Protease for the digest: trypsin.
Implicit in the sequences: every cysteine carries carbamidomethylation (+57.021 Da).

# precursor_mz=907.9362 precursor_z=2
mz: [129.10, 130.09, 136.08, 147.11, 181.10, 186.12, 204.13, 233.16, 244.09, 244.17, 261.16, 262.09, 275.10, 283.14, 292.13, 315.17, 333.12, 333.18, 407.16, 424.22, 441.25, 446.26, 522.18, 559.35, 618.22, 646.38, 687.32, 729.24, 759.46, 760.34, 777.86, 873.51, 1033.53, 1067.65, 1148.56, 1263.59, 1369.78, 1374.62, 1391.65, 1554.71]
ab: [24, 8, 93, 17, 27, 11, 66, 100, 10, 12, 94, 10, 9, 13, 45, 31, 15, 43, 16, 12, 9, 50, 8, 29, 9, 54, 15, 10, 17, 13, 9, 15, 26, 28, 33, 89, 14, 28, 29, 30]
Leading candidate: LFYQDDCNLSLLEGK - very high, 99%
PTMs: only the fixed ones
Molecular formula: C80H123N19O27S
Monoisotopic mass: 1813.8557 Da
Precursor mass error: +1.2 ppm
Bonds covered: 13 of 14
Observed mass: 1813.858 Da
Fragment assignments:
* 147.11 = y1
* 204.13 = y2
* 333.18 = y3
* 446.26 = y4
* 559.35 = y5
* 646.38 = y6
* 759.46 = y7
* 873.51 = y8
* 1033.53 = y9
* 1148.56 = y10
* 1263.59 = y11
* 1391.65 = y12
* 1554.71 = y13
* 777.86 = y13^2
* 261.16 = b2
* 424.22 = b3
* 129.10 = y1-H2O
* 130.09 = y1-NH3
* 186.12 = y2-H2O
* 315.17 = y3-H2O
* 1374.62 = y12-NH3
* 687.32 = y12-H2O^2
* 233.16 = a2
* 244.09 = internal QD
* 292.13 = internal YQ
* 407.16 = internal YQD
* 522.18 = internal YQDD
* 136.08 = imm Y
Likely also present: M(+15.99)GGALSNTPAADLGAIVIK (2+, m/z 907.99): b3 262.09, b4 333.12, y11 1067.65, y14 1369.78